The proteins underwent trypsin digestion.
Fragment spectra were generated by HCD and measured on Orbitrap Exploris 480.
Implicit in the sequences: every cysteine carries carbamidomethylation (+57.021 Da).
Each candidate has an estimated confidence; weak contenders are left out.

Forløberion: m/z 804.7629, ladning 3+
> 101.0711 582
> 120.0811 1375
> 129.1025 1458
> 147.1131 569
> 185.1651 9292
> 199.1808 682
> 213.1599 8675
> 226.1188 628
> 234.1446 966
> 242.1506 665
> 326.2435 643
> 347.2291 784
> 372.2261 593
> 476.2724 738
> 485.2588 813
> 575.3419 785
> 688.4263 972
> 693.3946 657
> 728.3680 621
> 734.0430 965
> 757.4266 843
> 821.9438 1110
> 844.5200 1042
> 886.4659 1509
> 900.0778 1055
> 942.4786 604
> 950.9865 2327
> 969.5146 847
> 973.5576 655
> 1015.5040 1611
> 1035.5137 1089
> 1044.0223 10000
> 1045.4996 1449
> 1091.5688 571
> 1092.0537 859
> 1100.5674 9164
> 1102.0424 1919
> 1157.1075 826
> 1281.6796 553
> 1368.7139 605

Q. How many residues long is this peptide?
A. 21 residues long.

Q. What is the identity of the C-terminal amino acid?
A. K, lysine.

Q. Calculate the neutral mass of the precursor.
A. 2411.267 Da, obtained as 3 × (m/z − 1.00728).

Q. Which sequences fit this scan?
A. VLLGEEEEQRQQEGVIVELSK
Match probability: 99%

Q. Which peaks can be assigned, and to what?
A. 101.0711 (imm Q), 129.1025 (y1-H2O), 147.1131 (y1), 185.1651 (a2), 213.1599 (b2), 234.1446 (y2), 326.2435 (b3), 347.2291 (y3), 476.2724 (y4), 575.3419 (y5), 688.4263 (y6), 693.3946 (y12++), 734.0430 (y19+++), 757.4266 (y13++), 821.9438 (y14++), 844.5200 (y8), 886.4659 (y15++), 942.4786 (y16-NH3++), 950.9865 (y16++), 973.5576 (y9), 1015.5040 (y17++), 1035.5137 (y18-NH3++), 1044.0223 (y18++), 1091.5688 (y19-H2O++), 1092.0537 (y19-NH3++), 1100.5674 (y19++), 1157.1075 (y20++)